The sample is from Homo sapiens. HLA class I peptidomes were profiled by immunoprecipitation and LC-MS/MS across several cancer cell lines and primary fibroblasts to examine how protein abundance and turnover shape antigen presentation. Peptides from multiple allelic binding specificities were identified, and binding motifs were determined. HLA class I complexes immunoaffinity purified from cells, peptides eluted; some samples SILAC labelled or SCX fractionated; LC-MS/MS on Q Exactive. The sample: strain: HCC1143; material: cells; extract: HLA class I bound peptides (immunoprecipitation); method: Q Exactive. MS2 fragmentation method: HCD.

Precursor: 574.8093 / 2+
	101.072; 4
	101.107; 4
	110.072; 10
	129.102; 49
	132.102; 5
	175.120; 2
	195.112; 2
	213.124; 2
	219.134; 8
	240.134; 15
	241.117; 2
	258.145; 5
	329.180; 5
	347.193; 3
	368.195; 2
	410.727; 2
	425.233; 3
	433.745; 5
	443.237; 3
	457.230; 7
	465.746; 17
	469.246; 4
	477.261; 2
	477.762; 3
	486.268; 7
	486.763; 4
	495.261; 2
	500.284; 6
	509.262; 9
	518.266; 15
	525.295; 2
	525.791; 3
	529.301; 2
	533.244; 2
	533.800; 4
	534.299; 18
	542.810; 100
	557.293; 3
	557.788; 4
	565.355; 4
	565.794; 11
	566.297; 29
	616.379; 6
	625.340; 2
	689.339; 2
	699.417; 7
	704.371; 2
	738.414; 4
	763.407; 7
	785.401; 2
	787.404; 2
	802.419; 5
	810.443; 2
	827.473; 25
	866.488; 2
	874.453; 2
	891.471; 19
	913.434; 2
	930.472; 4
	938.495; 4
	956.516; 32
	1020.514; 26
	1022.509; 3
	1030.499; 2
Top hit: KEQM(ox)RIQSL (0.99)
Modifications: oxidation on M4 | Molecular formula: C47H85N15O16S | Calculated mass: 1147.6019 Da | Backbone bonds with an ion: 8 of 8 | Source protein: Transforming acidic coiled-coil-containing protein 3 (TACC3, Q9Y6A5) | Neutral mass: 1147.604 Da
Fragment ions:
101.072  imm. Q
101.107  a(1)
132.102  y(1)
219.134  y(2)
240.134  b(2)-H2O
241.117  b(2)-NH3
258.145  b(2)
329.180  y(3)-H2O
347.193  y(3)
368.195  b(3)-H2O
457.230  b(7)-NH3++
465.746  b(7)++
509.262  b(8)++
533.244  b(4)
542.810  precursor-CH4SO++
566.297  precursor-NH3++
616.379  y(5)
625.340  b(5)-CH4SO
689.339  b(5)
699.417  y(6)-CH4SO
763.407  y(6)
785.401  b(6)-NH3
802.419  b(6)
827.473  y(7)-CH4SO
866.488  b(7)-CH4SO
874.453  y(7)-NH3
891.471  y(7)
930.472  b(7)
956.516  y(8)-CH4SO
1020.514  y(8)